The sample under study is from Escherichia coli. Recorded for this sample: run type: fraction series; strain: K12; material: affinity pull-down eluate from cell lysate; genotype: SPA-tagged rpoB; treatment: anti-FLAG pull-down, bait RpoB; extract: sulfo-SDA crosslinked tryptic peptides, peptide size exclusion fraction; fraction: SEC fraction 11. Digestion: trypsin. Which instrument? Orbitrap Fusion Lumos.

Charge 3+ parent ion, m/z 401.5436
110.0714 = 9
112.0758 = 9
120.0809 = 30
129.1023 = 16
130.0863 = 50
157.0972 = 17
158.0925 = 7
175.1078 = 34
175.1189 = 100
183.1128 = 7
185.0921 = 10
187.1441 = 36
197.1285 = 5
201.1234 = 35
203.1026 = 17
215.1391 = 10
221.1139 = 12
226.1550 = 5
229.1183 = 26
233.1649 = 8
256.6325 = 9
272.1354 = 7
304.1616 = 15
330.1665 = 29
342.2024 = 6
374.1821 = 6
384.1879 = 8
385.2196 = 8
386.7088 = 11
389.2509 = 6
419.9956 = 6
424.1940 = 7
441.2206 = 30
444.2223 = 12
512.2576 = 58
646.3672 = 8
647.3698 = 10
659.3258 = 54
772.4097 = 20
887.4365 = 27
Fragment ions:
ion	m/z
y1	175.1189
y2	304.1616
y3	441.2206
y3²⁺	221.1139
y4	512.2576
y4²⁺	256.6325
y5	659.3258
y5²⁺	330.1665
y6	772.4097
y6²⁺	386.7088
y7	887.4365
y7²⁺	444.2223
b2	203.1026
y1-NH3	158.0925
y3-NH3	424.1940
b2-H2O	185.0921
a2	175.1078
int TL-CO	187.1441
int TL-H2O	197.1285
int LD-CO	201.1234
int TL	215.1391
int LD	229.1183
int LDL	342.2024
immonium H	110.0714
immonium F	120.0809
Leading candidate: TTLDLFAHER
Confidence: 99%
Modifications: none | Monoisotopic mass: 1201.6091 Da | Error: -0.1 ppm | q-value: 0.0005 | Source protein: Uncharacterized protein YbfE (ybfE, P0AAU8) | Measured neutral mass: 1201.609 Da